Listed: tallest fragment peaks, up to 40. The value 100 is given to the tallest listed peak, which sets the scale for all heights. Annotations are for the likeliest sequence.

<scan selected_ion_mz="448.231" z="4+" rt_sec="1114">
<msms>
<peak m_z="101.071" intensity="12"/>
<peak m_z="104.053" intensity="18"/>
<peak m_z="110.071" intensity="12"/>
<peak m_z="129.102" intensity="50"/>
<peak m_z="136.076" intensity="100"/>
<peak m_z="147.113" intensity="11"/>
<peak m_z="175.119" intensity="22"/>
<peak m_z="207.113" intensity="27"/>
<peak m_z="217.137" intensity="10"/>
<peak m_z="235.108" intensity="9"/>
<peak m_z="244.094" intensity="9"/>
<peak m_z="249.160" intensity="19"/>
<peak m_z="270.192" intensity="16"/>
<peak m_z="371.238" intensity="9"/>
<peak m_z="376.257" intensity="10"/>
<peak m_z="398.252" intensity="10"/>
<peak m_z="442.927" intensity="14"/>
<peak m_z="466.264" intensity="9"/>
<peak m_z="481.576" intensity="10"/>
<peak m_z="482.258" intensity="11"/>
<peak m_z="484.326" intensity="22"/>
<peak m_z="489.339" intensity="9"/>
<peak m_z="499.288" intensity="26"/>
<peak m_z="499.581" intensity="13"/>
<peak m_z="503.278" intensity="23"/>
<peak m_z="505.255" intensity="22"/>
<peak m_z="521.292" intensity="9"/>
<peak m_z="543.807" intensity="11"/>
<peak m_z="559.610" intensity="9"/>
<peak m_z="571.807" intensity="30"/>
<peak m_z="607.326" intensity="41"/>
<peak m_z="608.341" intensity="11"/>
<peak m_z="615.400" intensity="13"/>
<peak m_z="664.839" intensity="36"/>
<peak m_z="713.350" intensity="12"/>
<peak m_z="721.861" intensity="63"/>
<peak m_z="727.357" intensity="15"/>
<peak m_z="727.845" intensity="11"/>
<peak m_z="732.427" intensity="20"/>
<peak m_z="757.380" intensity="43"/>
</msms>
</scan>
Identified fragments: 175.119 y1 +R; 371.238 y3 +PV; 484.326 y4 +L; 503.278 y8++; 571.807 y9++ +H; 607.326 y10++ +A; 664.839 y11++ +D; 721.861 y12++ +N; 481.576 y12+++; 757.380 y13++ +A; 505.255 y13+++; 559.610 y14+++ +Y; 713.350 y12-NH3++; 249.160 a2; 207.113 int(YA-CO); 235.108 int(YA); 110.071 imm(H); 136.076 imm(Y)
Top candidate: IYANDAHSYRDLPVR
Match probability: 0.99
Monoisotopic mass: 1788.8907 Da | Taxon: Akkermansia muciniphila | Precursor neutral mass: 1788.895 Da | Residues whose order the peaks leave open: S8-D11, P13-V14
Probably mixed in: KEQLIDQLTKK, charge 3, m/z 448.60; its peaks: 147.113 y1; 376.257 y3; 489.339 y4; 499.288 b4; 732.427 y6

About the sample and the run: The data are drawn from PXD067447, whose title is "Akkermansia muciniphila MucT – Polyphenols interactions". The biological material was derived from Akkermansia muciniphila ATCC BAA-835. The sample: strain: MucT (ATCC BAA-835); material: cells; medium: basal medium; treatment: vehicle control; time: 12 h. Proteins were proteolysed with trypsin. MS/MS on Orbitrap Exploris 480, fragmentation by HCD.